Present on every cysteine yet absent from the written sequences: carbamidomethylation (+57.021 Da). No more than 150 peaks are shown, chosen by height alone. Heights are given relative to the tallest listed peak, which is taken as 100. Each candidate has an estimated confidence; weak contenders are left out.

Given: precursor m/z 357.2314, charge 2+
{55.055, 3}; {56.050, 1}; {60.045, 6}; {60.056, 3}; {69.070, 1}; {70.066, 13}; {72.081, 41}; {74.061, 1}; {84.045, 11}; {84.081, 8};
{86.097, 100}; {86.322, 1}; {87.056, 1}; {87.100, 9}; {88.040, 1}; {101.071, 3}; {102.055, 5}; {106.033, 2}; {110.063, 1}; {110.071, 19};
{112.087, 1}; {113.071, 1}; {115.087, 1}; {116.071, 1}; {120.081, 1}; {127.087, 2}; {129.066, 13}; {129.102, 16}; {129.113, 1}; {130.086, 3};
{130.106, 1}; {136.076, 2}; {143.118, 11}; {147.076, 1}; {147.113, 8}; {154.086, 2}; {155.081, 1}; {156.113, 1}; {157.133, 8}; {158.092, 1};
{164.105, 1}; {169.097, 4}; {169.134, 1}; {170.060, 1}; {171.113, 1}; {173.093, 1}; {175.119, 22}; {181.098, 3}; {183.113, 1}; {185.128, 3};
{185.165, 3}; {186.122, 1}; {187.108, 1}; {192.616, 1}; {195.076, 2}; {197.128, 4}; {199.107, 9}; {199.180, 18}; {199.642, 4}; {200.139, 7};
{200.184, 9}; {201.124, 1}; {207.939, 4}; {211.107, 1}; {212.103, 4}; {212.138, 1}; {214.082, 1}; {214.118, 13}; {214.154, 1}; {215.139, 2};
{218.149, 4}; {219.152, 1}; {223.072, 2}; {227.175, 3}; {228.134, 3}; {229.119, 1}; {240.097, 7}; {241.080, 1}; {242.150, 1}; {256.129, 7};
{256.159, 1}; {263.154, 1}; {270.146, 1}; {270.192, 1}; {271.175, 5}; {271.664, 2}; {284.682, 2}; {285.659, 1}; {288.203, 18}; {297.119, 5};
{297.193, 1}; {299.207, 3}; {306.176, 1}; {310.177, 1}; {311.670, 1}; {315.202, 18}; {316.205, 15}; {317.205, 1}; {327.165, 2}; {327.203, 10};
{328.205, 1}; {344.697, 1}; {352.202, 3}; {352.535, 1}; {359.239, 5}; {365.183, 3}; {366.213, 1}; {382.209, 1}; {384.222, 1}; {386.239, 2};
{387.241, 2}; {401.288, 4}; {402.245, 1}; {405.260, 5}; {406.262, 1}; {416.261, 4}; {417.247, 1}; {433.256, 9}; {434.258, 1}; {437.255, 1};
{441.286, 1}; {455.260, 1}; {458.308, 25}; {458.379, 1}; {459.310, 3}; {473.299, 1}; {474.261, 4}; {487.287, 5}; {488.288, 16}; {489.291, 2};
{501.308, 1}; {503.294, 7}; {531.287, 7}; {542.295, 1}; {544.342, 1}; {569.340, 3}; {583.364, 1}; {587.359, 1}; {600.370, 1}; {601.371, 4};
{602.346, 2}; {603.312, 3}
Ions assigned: 147.113: y1 +K, 218.149: y2 +A, 315.202: y3 +P, 386.239: y4 +A, 487.287: y5 +T, 600.370: y6 +L, 227.175: b2 +LL, 129.102: y1-H2O, 130.086: y1-NH3, 200.139: y2-H2O, 201.124: y2-NH3, 297.193: y3-H2O, 199.180: a2, 270.146: TAP internal, 70.066: imm(P), 74.061: imm(T), 84.081: imm(K-NH3), 86.097: imm(L/I), 87.100: imm(L/I) M+1, 130.106: y1-H2O M+1, 219.152: y2 M+1
Sequences that fit:
- LLTAPAK, 0.98
Modified residues: none
Calculated mass: 712.4483 Da
Explained intensity: 32%
Bond coverage: 6 of 6
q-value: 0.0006
From protein: Anion-transporting ATPase (RAM_45415, A0A9R0UE75)
Position in protein: 179-185
Neutral mass: 712.448 Da

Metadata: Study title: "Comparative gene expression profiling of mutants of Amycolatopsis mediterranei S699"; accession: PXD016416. This sample is of Amycolatopsis mediterranei S699 origin. Conditions of this sample: material: cells. Protease: trypsin. Instrument of acquisition: Q Exactive.